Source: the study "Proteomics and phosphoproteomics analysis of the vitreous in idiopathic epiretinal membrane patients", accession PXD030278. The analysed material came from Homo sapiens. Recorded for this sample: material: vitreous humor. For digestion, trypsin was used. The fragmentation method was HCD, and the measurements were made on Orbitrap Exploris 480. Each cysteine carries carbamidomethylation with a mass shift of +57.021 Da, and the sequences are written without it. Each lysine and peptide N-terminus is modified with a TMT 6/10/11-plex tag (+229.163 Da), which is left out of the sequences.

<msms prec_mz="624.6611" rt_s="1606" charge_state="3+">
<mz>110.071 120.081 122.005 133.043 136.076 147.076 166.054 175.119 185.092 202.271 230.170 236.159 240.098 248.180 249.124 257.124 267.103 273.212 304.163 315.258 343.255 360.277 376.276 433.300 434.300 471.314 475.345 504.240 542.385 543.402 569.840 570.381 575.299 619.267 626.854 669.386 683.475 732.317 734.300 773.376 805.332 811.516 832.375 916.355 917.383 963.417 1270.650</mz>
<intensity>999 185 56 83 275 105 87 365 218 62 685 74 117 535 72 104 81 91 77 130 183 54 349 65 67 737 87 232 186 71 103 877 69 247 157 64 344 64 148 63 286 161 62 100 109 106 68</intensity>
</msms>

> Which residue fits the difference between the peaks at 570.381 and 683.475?
The gap is 113.094, which matches leucine or isoleucine (L/I), residue mass 113.084.

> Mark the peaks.
175.119 y1+ +R | 304.163 y2+ +E | 504.240 y4+ +AE | 619.267 y5+ +D | 734.300 y6+ +D | 805.332 y7+ +A | 343.255 b1+ +I | 471.314 b2+ +Q | 570.381 b3+ +V | 683.475 b4+ +L | 811.516 b5+ +Q | 916.355 y8-NH3+ | 315.258 a1+ | 542.385 a3+ | 257.124 int(QQ) | 230.170 cleaved tag

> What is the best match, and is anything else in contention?
1) IQVLQQQADDAEER | firm

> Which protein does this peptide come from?
Isoform 2 of Tropomyosin alpha-3 chain (TPM3, P06753-2), residues 14 to 27 (other genes whose proteins hold it: 1).